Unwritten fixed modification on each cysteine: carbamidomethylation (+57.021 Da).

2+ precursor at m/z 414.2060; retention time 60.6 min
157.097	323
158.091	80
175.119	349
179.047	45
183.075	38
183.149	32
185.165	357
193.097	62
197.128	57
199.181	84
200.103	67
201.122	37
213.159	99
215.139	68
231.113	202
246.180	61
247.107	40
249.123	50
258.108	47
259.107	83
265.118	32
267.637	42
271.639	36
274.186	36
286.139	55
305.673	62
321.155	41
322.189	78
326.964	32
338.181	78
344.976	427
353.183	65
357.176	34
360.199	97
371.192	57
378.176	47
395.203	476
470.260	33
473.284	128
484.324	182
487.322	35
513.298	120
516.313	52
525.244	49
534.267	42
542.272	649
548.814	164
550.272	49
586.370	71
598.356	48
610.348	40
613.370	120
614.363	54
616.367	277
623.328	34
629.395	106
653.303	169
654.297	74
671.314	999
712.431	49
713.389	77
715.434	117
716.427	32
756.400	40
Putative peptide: STPGYFR, 0.40
Precursor neutral mass: 826.397 Da
Annotated peaks:
157.097	323 [unknown]
158.091	80 [y1-NH3]
175.119	349 [y1]
179.047	45 [unknown]
183.075	38 [unknown]
183.149	32 [unknown]
185.165	357 [unknown]
193.097	62 [unknown]
197.128	57 [unknown]
199.181	84 [unknown]
200.103	67 [unknown]
201.122	37 [unknown]
213.159	99 [unknown]
215.139	68 [unknown]
231.113	202 [unknown]
246.180	61 [unknown]
247.107	40 [unknown]
249.123	50 [unknown]
258.108	47 [unknown]
259.107	83 [unknown]
265.118	32 [unknown]
267.637	42 [unknown]
271.639	36 [y4++]
274.186	36 [unknown]
286.139	55 [b3]
305.673	62 [unknown]
321.155	41 [unknown]
322.189	78 [y2]
326.964	32 [unknown]
338.181	78 [unknown]
344.976	427 [unknown]
353.183	65 [unknown]
357.176	34 [unknown]
360.199	97 [unknown]
371.192	57 [unknown]
378.176	47 [unknown]
395.203	476 [unknown]
470.260	33 [unknown]
473.284	128 [unknown]
484.324	182 [unknown]
487.322	35 [unknown]
513.298	120 [unknown]
516.313	52 [unknown]
525.244	49 [y4-NH3]
534.267	42 [unknown]
542.272	649 [y4]
548.814	164 [unknown]
550.272	49 [unknown]
586.370	71 [unknown]
598.356	48 [unknown]
610.348	40 [unknown]
613.370	120 [unknown]
614.363	54 [unknown]
616.367	277 [unknown]
623.328	34 [unknown]
629.395	106 [unknown]
653.303	169 [unknown]
654.297	74 [unknown]
671.314	999 [unknown]
712.431	49 [unknown]
713.389	77 [unknown]
715.434	117 [unknown]
716.427	32 [unknown]
756.400	40 [unknown]

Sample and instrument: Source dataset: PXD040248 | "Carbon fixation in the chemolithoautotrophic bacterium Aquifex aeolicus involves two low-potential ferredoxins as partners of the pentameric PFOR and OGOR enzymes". Source species: Aquifex aeolicus. Cells lysed, total soluble and membrane proteins solubilised in 5% SDS, trypsin digested on S-Trap micro columns; nano-LC C18 (EASY-spray) on Q Exactive Plus, top-10 data-dependent acquisition, Proteome Discoverer/Sequest search. Recorded for this sample: strain: VF5; material: cells; medium: SME mineral medium with thiosulfate under H2/CO2; time: late exponential phase; extract: total protein extract (5% SDS), S-Trap digestion. The digest was prepared with trypsin. Dissociation method: HCD.